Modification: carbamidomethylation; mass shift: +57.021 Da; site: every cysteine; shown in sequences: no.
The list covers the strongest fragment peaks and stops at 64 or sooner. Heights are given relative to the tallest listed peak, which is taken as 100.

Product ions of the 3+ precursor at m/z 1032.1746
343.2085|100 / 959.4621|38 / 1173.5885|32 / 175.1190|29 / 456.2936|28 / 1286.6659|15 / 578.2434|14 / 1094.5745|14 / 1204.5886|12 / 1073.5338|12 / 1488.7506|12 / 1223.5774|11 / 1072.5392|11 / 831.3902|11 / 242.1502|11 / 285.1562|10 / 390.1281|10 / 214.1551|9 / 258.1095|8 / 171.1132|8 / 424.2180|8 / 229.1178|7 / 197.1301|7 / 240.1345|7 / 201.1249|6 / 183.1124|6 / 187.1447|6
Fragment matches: 171.1132 internal-AV, 175.1190 y1, 201.1249 internal-DI-CO, 214.1551 internal-LQ-CO, 229.1178 internal-DI, 242.1502 internal-LQ, 258.1095 internal-QE, 343.2085 y3, 390.1281 b3-H2O, 456.2936 y4, 578.2434 b5, 831.3902 y7, 959.4621 y8, 1072.5392 y9, 1073.5338 y9 iso1, 1173.5885 y10, 1286.6659 y11, 1488.7506 y13
Peptide: EYDAVVSSGENITAGLMALTLQEMDIPAR
Probability correct: 90%
Monoisotopic mass: 3093.4999 Da
Mass error: +0.7 ppm
Share of listed intensity explained: 82%
Organism: Ruegeria pomeroyi
Measured neutral mass: 3093.502 Da
Stretches of unproven order: E1-V5, V6-L16, M17-A18, E23-D25, P27-A28

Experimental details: Species listed for the study: Alteromonas macleodii and Ruegeria pomeroyi DSS-3. Recorded for this sample: strain: DSS-3; material: cells; medium: acetate. The digesting enzyme was trypsin. Which instrument? Orbitrap Fusion.